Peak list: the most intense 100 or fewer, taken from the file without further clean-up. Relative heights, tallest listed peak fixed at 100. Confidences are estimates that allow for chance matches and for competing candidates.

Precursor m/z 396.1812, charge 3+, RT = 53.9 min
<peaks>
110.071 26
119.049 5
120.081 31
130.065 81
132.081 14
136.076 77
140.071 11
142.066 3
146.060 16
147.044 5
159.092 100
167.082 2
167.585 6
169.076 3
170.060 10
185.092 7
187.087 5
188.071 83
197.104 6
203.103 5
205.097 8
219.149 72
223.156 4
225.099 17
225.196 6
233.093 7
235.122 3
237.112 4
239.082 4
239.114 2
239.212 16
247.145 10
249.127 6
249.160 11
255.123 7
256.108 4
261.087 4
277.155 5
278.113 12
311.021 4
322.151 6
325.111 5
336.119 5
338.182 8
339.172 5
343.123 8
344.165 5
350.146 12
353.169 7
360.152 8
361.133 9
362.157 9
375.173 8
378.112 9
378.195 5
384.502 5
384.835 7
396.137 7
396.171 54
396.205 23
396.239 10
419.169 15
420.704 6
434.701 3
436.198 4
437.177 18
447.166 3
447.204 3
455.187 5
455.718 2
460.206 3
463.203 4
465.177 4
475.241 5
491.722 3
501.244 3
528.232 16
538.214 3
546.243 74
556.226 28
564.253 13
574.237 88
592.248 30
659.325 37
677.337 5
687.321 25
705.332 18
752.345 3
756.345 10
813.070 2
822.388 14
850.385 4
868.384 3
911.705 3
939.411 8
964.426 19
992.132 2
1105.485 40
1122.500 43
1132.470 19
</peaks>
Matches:
1. ETHSHIYNW, almost certain
Chemical formula: C54H71N15O16 | Monoisotopic mass: 1185.5203 Da | Error: +1.2 ppm | Share of listed intensity explained: 34% | Taxon: Homo sapiens | Order not fixed by the main ion series: E1-S4
Interpreted peaks: 159.092 = W immonium; 574.237 = b5-H2O; 136.076 = Y immonium; 592.248 = b5; 110.071 = H immonium; 687.321 = b6-H2O; 964.426 = b8-H2O; 705.332 = b6; 437.177 = b4-H2O; 564.253 = a5; 350.146 = b3-H2O; 362.157 = int HSH; 205.097 = y1; 338.182 = int SHI; 939.411 = y7-NH3; 353.169 = b6^2; 203.103 = a2; 475.241 = int HSHI; 455.187 = b4; 344.165 = b6-H2O^2; 677.337 = a6; 187.087 = y1-H2O; 465.177 = y3-NH3; 850.385 = b7-H2O; 463.203 = int THSH; 491.722 = b8^2; 501.244 = int SHIY; 434.701 = b7^2

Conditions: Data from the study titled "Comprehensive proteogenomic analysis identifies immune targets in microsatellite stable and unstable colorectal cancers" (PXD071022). The material is from Homo sapiens. Conditions of this sample: material: primary tumor tissue (large intestine); clinical group: colorectal adenocarcinoma; extract: HLA class I peptides (W6/32 immunoprecipitation). Take into account that no protease digestion was applied to these peptides. Spectrometer: Orbitrap Ascend.